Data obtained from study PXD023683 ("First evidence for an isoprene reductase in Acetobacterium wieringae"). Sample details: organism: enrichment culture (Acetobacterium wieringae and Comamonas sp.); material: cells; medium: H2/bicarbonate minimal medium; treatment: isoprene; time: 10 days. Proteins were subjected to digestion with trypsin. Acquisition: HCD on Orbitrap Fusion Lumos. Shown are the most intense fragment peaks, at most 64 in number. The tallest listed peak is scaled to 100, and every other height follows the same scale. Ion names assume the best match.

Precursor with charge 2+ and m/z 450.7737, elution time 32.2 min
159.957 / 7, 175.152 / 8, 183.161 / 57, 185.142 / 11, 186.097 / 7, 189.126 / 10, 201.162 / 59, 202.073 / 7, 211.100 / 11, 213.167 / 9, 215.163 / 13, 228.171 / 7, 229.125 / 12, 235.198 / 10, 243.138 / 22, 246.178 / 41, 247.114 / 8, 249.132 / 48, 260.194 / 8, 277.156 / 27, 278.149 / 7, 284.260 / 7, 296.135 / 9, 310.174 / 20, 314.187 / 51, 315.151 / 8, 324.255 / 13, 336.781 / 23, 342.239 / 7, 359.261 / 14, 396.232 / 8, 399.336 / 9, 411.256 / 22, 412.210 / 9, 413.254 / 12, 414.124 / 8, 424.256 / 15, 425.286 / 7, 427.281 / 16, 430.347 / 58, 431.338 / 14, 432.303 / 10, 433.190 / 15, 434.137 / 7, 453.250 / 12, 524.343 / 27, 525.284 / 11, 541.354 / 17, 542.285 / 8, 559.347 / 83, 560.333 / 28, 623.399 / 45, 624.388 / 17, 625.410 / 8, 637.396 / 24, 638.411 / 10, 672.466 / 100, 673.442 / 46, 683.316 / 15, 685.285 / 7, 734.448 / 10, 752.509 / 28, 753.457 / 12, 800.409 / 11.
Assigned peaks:
ion	m/z
y5	559.347
y2	246.178
y5-H2O	541.354
y3	359.261
b4-H2O	453.250
y7-H2O	753.457
b2	229.125
b2-H2O	211.100
b5	542.285
y3-NH3	342.239
y2-H2O	228.171
Matches: {"EVLEAIVK": "medium, 75%", "something unlisted": "very low, 25%"}
Precursor neutral mass: 899.533 Da